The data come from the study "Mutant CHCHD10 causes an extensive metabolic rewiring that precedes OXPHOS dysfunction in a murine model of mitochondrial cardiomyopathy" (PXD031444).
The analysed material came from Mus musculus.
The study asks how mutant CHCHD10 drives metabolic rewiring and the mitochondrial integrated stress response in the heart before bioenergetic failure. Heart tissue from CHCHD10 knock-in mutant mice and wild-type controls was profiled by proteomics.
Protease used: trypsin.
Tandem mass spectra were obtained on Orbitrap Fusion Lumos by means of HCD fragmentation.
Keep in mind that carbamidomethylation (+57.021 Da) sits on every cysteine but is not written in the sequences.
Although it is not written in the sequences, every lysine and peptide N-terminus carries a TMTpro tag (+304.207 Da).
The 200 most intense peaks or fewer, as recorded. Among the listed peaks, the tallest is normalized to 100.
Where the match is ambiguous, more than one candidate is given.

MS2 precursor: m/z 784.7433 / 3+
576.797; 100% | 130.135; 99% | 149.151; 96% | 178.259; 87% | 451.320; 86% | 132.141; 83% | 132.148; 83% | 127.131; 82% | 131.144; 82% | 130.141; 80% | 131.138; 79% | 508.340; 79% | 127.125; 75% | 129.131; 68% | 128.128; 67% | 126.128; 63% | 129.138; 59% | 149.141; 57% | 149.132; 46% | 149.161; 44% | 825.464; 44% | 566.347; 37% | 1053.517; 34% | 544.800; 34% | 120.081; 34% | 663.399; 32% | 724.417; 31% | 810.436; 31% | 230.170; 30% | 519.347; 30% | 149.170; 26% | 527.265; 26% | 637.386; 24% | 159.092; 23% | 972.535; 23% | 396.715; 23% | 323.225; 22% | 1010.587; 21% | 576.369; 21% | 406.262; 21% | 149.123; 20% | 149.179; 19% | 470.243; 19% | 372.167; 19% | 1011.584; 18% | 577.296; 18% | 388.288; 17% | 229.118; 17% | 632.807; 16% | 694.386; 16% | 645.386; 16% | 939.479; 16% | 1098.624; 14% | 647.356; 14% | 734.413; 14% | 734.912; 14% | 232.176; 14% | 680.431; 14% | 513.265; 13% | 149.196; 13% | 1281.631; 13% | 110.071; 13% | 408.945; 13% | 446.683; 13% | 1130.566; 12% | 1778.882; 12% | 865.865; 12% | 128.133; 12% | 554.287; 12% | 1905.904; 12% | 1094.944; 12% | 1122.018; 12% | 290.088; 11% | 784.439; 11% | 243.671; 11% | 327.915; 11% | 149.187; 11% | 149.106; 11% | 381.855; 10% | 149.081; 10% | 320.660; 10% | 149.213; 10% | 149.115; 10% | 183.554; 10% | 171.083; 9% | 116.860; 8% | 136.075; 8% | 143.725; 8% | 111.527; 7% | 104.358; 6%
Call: TIGSM[Oxidation]ENVEVFTSEGK - 0.90
Mods: oxidation on M5 | Monoisotopic mass: 2351.2176 Da | Error: -4.0 ppm | Source protein: Histone-lysine N-methyltransferase Smyd1 (Smyd1, P97443) | Species: Mus musculus | Observed mass: 2351.208 Da
Fragment ions: 451.32 is y1 +K, 508.34 is y2 +G, 637.39 is y3 +E, 724.42 is y4 +S, 825.46 is y5 +T, 972.54 is y6 +F, 406.26 is b1 +T, 519.35 is b2 +I, 576.37 is b3 +G, 663.40 is b4 +S, 810.44 is b5 +M[Oxidation], 939.48 is b6 +E, 1053.52 is b7 +N, 1281.63 is b9 +VE, 645.39 is b4-H2O, 120.08 is imm. F, 126.13 is reporter, 127.13 is reporter, 127.13 is reporter, 128.13 is reporter, 128.13 is reporter, 129.13 is reporter, 129.14 is reporter, 130.14 is reporter, 130.14 is reporter, 131.14 is reporter, 131.14 is reporter, 132.14 is reporter, 132.15 is reporter